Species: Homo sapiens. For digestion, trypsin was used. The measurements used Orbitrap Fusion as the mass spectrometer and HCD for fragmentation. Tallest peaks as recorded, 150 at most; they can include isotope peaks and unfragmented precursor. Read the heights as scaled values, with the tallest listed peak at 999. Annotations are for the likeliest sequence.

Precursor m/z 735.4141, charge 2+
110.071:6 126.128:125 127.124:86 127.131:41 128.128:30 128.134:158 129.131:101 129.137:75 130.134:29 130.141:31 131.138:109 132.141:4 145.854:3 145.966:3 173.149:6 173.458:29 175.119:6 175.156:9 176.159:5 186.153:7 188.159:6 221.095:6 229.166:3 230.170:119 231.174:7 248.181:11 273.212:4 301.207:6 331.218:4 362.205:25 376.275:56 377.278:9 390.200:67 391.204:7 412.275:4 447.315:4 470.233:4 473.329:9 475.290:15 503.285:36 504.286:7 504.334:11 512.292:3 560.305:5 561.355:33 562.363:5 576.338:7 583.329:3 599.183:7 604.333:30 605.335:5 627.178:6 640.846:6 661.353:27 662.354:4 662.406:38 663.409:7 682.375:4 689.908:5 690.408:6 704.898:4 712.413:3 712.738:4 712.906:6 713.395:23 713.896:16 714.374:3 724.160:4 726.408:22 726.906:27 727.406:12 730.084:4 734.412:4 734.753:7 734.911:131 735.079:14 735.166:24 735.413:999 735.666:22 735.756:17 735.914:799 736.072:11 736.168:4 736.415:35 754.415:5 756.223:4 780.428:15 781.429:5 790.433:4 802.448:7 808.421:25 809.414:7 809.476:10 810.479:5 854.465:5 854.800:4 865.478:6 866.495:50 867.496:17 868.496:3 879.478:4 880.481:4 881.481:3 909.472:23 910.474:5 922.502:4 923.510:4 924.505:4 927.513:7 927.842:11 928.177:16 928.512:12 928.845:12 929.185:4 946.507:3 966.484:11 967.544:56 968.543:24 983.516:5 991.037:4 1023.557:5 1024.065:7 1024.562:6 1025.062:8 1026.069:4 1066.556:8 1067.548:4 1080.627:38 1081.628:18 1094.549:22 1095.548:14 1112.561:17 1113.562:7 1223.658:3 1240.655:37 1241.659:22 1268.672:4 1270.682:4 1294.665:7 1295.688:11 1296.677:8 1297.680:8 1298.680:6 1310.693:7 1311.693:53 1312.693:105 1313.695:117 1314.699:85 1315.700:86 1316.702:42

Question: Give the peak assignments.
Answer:
735.413 p^2
735.914 p^2 isotope
128.134 reporter ion
126.128 reporter ion
230.170 tag ion
131.138 reporter ion
129.131 reporter ion
127.124 reporter ion
129.137 reporter ion
390.200 b1
376.275 y1
967.544 y7
866.495 y6
127.131 reporter ion
1080.627 y8
662.406 y4
503.285 b2
736.415 p^2 2nd isotope
561.355 y3
130.141 reporter ion
604.333 b3
128.128 reporter ion
130.134 reporter ion
661.353 b4
726.906 p-NH3^2
362.205 a1
808.421 b5
968.543 y7 isotope
909.472 b6
1094.549 b8
726.408 p-H2O^2
1081.628 y8 isotope
867.496 y6 isotope
780.428 a5
475.290 a2
1095.548 b8 isotope
727.406 p-NH3^2 isotope
966.484 b7
504.334 y2
809.476 y5
377.278 y1 isotope
1066.556 a8
391.204 b1 isotope
231.174 tag ion isotope
504.286 b2 isotope
663.409 y4 isotope
576.338 a3
781.429 a5 isotope
910.474 b6 isotope
605.335 b3 isotope
562.363 y3 isotope
810.479 y5 isotope
662.354 b4 isotope
132.141 reporter ion isotope
868.496 y6 2nd isotope
881.481 a6

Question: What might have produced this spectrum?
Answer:
1. (+229.16)-C(+57.02)LTGFTGQK(+229.16), probability 99%

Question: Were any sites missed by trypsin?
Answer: No, none.

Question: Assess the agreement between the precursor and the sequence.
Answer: The error is +1.5 ppm relative to the theoretical m/z of 735.4130.

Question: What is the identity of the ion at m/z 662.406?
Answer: At m/z 662.406 the ion is y4, which denotes the last 4 residues (TGQK), charge 1+.